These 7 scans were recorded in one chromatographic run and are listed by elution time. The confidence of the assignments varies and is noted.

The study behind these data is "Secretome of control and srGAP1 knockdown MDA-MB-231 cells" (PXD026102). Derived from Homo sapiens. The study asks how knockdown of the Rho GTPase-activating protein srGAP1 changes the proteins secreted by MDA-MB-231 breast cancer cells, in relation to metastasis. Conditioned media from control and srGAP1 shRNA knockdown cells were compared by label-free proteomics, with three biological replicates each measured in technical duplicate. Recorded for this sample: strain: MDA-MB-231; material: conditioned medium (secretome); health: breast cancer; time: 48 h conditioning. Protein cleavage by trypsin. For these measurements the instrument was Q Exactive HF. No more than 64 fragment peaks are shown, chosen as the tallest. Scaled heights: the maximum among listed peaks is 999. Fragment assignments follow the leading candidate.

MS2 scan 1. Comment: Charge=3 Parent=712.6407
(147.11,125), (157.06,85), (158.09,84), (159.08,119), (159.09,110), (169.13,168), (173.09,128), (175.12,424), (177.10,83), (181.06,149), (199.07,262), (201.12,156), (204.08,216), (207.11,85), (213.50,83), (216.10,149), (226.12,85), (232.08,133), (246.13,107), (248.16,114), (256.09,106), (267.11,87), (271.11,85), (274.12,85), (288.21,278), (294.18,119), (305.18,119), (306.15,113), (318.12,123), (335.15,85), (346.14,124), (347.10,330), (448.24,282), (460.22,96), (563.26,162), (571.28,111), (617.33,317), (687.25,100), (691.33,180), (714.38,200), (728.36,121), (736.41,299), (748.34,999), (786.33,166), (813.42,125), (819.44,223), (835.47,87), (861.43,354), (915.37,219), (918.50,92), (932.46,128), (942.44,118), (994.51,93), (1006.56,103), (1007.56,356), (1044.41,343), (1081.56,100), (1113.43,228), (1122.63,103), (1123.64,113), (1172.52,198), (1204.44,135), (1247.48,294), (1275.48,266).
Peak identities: 175.12 = y1 +R, 335.15 = y2 +C[+57.0215], 448.24 = y3 +L, 563.26 = y4 +D, 691.33 = y5 +Q, 748.34 = y6 +G, 861.43 = y7 +L, 932.46 = y8 +A, 199.07 = b2 +TN[-17.0265], 256.09 = b3 +G, 687.25 = b6 +DC[+57.0215]R, 786.33 = b7 +V, 915.37 = b8 +E, 1044.41 = b9 +E, 1204.44 = b10 +C[+57.0215], 1275.48 = b11 +A, 158.09 = y1-17, 318.12 = y2-17, 181.06 = b2-18, 1247.48 = a11, 204.08 = int C[+57.0215]A-28, 232.08 = int C[+57.0215]A, 246.13 = int LC[+57.0215]-28, 274.12 = int LC[+57.0215]
Candidates: {"TN[-17.0265]GDC[+57.0215]RVEEC[+57.0215]ALGQDLC[+57.0215]R": "65%"}

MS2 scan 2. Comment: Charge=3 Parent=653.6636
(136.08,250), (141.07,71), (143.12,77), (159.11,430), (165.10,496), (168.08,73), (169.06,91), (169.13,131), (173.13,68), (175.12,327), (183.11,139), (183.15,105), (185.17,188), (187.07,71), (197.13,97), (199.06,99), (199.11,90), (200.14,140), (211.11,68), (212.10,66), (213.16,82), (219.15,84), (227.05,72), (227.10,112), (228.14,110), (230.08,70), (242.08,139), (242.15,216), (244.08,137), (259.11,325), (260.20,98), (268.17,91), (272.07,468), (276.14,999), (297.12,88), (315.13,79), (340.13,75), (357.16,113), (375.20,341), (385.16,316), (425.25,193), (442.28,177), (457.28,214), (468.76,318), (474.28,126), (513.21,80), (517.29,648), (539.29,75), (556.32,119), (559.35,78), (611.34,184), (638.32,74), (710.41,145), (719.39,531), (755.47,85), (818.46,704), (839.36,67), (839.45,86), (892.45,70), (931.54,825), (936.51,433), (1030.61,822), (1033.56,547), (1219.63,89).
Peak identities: 175.12 = y1 +R, 474.28 = y3 +WL, 611.34 = y4 +H, 710.41 = y5 +V, 839.45 = y6 +E, 936.51 = y7 +P, 468.76 = y7^2+, 1033.56 = y8 +P, 517.29 = y8^2+, 1219.63 = y10 +GE, 272.07 = b2 +C[+57.0215]Q[-17.0265], 385.16 = b3 +L, 513.21 = b4 +Q, 244.08 = a2, 357.16 = a3, 297.12 = int QGE-18, 315.13 = int QGE
Candidates: {"C[+57.0215]Q[-17.0265]LQVQGEPPEVHWLR": "75%"}

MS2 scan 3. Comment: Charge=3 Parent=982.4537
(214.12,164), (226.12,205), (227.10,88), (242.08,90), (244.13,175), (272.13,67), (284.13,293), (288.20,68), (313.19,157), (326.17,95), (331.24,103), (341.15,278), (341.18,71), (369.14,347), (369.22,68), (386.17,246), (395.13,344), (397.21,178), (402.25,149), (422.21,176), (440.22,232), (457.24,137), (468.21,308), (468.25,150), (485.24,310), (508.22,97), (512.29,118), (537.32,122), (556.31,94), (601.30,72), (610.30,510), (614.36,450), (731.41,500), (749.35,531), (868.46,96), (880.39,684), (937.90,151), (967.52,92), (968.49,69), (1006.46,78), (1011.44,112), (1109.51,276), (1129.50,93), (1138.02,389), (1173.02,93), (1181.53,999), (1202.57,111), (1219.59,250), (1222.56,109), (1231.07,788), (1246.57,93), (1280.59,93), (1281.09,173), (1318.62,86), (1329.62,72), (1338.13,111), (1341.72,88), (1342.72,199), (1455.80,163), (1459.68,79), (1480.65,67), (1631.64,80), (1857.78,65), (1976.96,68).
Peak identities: 288.20 = y2 +LR, 402.25 = y3 +N, 731.41 = y6 +SLE, 1006.46 = y8 +C[+57.0215]D, 1219.59 = y10 +GR, 610.30 = y10^2+, 749.35 = y12^2+ +YD, 880.39 = y14^2+ +FD, 937.90 = y15^2+ +D, 1011.44 = y16^2+ +F, 1109.51 = y18^2+ +PV, 1138.02 = y19^2+ +G, 1181.53 = y20^2+ +S, 1231.07 = y21^2+ +V, 1280.59 = y22^2+ +V, 272.13 = b3 +N[+0.9840]GV, 386.17 = b4 +N, 485.24 = b5 +V, 1202.57 = y10-17, 601.30 = y10-18^2+, 1480.65 = y12-17, 1857.78 = y15-17, 1129.50 = y19-17^2+, 1173.02 = y20-17^2+, 1222.56 = y21-17^2+, 369.14 = b4-17, 468.21 = b5-17, 244.13 = a3, 457.24 = a5, 214.12 = int VN, 313.19 = int VNV, 341.18 = int VSGP, 1281.09 = y22^2+ M+1
Candidates: {"N[+0.9840]GVNVVSGPVFDFDYDGRC[+57.0215]DSLENLR": "90%"}
Formula: C126H189N35O45S
Precursor error: +3.2 ppm
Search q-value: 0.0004
From protein: Ectonucleotide pyrophosphatase/phosphodiesterase family member 1 (ENPP1, P22413)
Protein positions: 789-814
Organism: Homo sapiens

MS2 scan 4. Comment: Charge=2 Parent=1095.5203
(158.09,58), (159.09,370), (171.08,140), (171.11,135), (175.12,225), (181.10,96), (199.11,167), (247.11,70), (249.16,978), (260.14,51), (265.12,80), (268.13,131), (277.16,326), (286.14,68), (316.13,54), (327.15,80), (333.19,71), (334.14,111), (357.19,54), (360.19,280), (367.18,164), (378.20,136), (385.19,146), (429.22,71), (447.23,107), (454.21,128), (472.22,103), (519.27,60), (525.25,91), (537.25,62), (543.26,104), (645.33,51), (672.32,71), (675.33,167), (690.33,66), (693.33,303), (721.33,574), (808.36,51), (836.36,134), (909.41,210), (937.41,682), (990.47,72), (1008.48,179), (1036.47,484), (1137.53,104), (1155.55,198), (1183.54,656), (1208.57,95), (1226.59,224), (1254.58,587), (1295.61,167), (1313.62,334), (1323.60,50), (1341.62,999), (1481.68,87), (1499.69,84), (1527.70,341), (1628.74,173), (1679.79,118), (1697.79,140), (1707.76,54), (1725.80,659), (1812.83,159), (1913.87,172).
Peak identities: 175.12 = y1 +R, 333.19 = y3 +SA, 519.27 = y4 +W, 721.33 = y6 +S[+27.9949]S, 836.36 = y7 +D, 937.41 = y8 +T, 1036.47 = y9 +V, 1183.54 = y10 +F, 1254.58 = y11 +A, 1341.62 = y12 +S, 1527.70 = y13 +W, 1628.74 = y14 +T, 1725.80 = y15 +P, 1812.83 = y16 +S, 1913.87 = y17 +T, 277.16 = b2 +IY, 378.20 = b3 +T, 158.09 = y1-17, 1323.60 = y12-18, 360.19 = b3-18, 447.23 = b4-18, 645.33 = b6-18, 249.16 = a2, 171.11 = int PT-28, 181.10 = int PT-18, 199.11 = int PT, 247.11 = int YT-18, 265.12 = int YT, 268.13 = int TSP-18, 286.14 = int TSP, 367.18 = int PTW-18, 385.19 = int PTW, 472.22 = int SPTW, 543.26 = int PTWSA, 690.33 = int PTWSAF, 159.09 = imm. W
Candidates: {"IYTSPTWSAFVTDS[+27.9949]SWSAR": "40%", "IYTSPTWSAFVTDSS[+27.9949]WSAR": "40%", "IYTSPTWSAFVT[+27.9949]DSSWSAR": "5%"}
From protein: Galectin-3-binding protein (LGALS3BP, Q08380)
Protein positions: 408-426
Organism: Homo sapiens

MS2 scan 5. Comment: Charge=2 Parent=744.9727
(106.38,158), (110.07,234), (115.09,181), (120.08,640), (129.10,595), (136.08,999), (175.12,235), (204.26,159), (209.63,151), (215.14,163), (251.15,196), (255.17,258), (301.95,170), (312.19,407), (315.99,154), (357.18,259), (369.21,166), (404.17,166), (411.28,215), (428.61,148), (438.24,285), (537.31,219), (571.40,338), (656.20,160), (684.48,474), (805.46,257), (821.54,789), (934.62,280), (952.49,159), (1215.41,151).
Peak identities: 175.12 = y1 +R, 571.40 = y5, 684.48 = y6 +L, 821.54 = y7 +H, 411.28 = y7^2+, 934.62 = y8 +L, 255.17 = b2 +[+27.9949]-IL, 312.19 = b3 +G, 369.21 = b4 +G, 805.46 = b8, 438.24 = b5-18, 537.31 = b6-18, 251.15 = int LH, 110.07 = imm. H
Candidates: {"[+27.9949]-ILGGSVLHLVLALR": "90%"}
Formula: C69H121N19O17
Precursor error: +8.1 ppm
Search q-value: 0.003
From protein: Ubiquitin-like protein NEDD8 (NEDD8, Q15843)
Protein positions: 61-74
Organism: Homo sapiens

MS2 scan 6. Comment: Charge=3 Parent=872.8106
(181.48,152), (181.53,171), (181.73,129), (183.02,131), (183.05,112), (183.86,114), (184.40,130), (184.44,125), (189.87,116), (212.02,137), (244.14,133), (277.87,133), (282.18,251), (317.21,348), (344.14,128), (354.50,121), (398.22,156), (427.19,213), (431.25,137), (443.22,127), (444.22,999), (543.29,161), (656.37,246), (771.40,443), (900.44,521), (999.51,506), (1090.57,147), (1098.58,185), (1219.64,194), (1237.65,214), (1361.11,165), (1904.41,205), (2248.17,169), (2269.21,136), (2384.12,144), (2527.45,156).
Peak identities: 444.22 = y4, 543.29 = y5 +V, 656.37 = y6 +L, 771.40 = y7 +D, 900.44 = y8 +E, 999.51 = y9 +V, 1098.58 = y10 +V, 1090.57 = b10, 1237.65 = b11 +F, 427.19 = y4-17, 1219.64 = b11-18, 282.18 = int PAL, 344.14 = int VED
Candidates: {"LYGSTLNIDLFPALVVEDLVPGS[+27.9949]R": "35%"}

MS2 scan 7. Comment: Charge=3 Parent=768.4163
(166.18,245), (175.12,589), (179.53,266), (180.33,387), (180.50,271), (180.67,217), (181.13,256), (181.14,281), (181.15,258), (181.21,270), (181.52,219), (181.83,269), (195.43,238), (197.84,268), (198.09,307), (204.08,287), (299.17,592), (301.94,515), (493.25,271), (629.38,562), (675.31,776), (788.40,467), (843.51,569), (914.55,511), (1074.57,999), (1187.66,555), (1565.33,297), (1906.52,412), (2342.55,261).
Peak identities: 175.12 = y1 +R, 629.38 = y5, 843.51 = y7 +TL, 914.55 = y8 +A, 1074.57 = y9 +C[+57.0215], 1187.66 = y10 +L, 299.17 = b2 +[+57.0215]-IQ, 675.31 = b5 +FND, 788.40 = b6 +L
Candidates: {"[+57.0215]-IQFNDLQSLLC[+57.0215]ATLQNVLR": "75%"}